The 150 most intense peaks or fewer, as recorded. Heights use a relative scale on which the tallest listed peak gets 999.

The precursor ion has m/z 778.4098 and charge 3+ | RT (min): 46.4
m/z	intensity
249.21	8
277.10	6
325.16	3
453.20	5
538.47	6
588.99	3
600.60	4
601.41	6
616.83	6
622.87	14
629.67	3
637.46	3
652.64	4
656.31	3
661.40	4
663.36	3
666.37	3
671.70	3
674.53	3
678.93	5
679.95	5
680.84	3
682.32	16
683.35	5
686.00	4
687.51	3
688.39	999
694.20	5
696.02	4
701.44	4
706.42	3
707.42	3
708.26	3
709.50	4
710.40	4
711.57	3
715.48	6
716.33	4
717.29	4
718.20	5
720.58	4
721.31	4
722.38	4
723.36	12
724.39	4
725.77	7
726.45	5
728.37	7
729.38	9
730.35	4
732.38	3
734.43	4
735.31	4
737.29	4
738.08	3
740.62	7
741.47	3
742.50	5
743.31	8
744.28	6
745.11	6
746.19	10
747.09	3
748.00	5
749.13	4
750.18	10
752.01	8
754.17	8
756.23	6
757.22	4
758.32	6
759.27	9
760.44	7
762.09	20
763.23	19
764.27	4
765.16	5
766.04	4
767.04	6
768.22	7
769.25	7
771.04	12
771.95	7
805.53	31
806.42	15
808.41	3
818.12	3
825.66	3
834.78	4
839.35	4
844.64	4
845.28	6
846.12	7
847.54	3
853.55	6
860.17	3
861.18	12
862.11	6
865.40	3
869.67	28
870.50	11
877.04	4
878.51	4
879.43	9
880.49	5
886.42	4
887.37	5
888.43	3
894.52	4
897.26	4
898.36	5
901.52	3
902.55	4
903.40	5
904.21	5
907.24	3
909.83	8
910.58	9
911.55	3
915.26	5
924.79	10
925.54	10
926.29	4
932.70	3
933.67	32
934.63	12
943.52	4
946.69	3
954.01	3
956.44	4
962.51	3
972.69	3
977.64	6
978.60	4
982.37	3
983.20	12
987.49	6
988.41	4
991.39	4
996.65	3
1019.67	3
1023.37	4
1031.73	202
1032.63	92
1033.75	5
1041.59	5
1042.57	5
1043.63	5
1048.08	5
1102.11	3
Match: EAENHTAIVHFLLIGLSEDPK (prob. 0.60)
Annotation:
688.39,y6

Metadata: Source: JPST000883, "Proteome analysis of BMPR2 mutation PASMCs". Sample origin: Mus musculus. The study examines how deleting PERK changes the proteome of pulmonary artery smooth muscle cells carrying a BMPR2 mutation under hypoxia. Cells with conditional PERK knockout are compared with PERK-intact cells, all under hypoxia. Conditions of this sample: material: pulmonary artery smooth muscle cells; genotype: BMPR2 mutant, PERK conditional knockout; treatment: hypoxia. The digestion used trypsin. Acquisition was done on Orbitrap Fusion ETD. Fragment tolerance: 0.5 m/z.